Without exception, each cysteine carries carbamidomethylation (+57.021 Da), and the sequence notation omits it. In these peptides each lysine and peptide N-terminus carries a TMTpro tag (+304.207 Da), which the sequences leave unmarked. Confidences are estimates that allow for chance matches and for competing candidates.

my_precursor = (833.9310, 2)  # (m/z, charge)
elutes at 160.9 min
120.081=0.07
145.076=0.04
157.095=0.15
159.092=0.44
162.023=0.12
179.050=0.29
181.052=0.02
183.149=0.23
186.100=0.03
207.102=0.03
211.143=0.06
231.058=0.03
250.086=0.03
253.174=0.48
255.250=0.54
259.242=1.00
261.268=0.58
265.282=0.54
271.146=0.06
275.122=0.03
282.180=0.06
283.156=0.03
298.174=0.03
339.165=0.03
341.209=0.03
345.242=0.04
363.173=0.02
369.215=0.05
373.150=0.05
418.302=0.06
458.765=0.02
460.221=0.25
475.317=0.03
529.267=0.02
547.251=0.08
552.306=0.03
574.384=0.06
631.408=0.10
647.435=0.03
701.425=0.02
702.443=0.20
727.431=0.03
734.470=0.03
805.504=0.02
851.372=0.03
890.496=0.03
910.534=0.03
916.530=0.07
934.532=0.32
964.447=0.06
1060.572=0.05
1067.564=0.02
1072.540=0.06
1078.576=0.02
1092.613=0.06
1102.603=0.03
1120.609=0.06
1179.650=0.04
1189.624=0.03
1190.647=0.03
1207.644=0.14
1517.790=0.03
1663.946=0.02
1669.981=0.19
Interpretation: IGVGAMTWSPLAC (confident, 99%)
Calculated monoisotopic mass: 1665.8543 Da; Precursor mass error: -4.1 ppm; Bond coverage: 11 of 12; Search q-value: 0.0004; Residues whose order the peaks leave open: M6-T7
Marked peaks: 159.09 imm(W); 179.05 y1; 250.09 y2; 282.18 internal PLA; 298.17 internal SPL; 363.17 y3; 369.22 internal SPLA; 418.30 b1; 460.22 y4; 475.32 b2; 547.25 y5; 574.38 b3; 631.41 b4; 702.44 b5; 916.53 b7-18; 934.53 b7; 1092.61 a8; 1102.60 b8-18; 1120.61 b8; 1179.65 a9; 1189.62 b9-18; 1207.64 b9

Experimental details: Source species: Cricetulus griseus. The sample: run type: fraction series; strain: CHO-K1 GS; material: cells; extract: tryptic peptides, high pH reversed-phase fraction; fraction: fraction 4. Digested with trypsin. Note that the instrument was timsTOF Pro.